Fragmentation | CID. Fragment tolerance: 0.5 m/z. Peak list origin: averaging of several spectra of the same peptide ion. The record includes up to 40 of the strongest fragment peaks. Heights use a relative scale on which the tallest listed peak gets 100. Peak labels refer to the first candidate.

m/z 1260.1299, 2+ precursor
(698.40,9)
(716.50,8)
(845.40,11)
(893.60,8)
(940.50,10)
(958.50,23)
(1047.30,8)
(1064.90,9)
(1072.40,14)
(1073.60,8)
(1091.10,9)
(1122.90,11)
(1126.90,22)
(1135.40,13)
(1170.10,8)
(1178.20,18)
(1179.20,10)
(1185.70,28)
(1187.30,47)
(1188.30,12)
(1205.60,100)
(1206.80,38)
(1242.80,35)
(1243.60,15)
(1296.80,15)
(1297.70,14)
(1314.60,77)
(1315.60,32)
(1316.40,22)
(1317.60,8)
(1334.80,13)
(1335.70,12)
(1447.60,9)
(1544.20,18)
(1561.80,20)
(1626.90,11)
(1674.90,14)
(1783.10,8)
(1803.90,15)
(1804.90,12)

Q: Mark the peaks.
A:
1205.60 → y11
1447.60 → y13
1561.80 → y14
1674.90 → y15
1803.90 → y16
1135.40 → y21 2+
716.50 → b7
845.40 → b8
958.50 → b9
1185.70 → b11
1314.60 → b12
1626.90 → b15
1187.30 → b22 2+
698.40 → b7-H2O
940.50 → b9-H2O
893.60 → y8 or y16-H2O 2+
1315.60 → b12 M+1
1804.90 → y16 M+1

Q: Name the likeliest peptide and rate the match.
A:
  LHGAHTVELNLEPSQVGNEFAEK (very strong)